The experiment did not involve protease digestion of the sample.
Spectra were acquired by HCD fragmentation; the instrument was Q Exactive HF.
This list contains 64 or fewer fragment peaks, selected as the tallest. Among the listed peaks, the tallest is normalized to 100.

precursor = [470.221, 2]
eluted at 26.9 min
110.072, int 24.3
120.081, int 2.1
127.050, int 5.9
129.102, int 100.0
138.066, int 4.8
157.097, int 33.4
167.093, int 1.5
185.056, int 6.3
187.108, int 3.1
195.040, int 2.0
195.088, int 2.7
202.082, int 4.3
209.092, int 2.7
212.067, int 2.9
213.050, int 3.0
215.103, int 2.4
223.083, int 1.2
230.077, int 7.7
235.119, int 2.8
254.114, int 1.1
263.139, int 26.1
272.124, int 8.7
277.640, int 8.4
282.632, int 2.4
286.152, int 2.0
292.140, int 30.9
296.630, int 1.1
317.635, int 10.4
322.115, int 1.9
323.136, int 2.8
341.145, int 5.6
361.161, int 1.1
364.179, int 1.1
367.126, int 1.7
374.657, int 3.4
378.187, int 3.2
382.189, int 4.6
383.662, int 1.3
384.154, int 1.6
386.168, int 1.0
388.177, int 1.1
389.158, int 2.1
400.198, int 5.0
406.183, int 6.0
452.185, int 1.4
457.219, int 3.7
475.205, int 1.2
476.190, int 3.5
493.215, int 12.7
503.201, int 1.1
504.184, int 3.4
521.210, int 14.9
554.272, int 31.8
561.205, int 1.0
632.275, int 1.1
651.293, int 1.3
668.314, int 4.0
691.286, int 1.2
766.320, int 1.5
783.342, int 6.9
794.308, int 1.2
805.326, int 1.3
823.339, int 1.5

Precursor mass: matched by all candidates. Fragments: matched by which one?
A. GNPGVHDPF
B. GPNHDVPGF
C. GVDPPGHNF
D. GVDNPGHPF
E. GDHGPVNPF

Select D (GVDNPGHPF).

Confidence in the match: 99%
Fragment ions: 129.102 a2 | 157.097 b2 | 554.272 y5 | 292.140 int(PGH) | 263.139 y2 | 110.072 imm. H | 272.124 b3 | 277.640 y5++ | 230.077 int(DN) | 783.342 y7 | 406.183 int(NPGH) | 400.198 y3 | 382.189 y3-H2O | 202.082 int(DN-CO) | 668.314 y6 | 457.219 y4 | 187.108 int(VD-CO) | 235.119 int(HP) | 195.088 int(GH) | 215.103 int(VD) | 120.081 imm. F | 384.154 int(DNPG) | 167.093 int(GH-CO) | 766.320 y7-NH3 | 651.293 y6-NH3 | 383.662 y7-NH3++ | 254.114 b3-H2O | 386.168 b4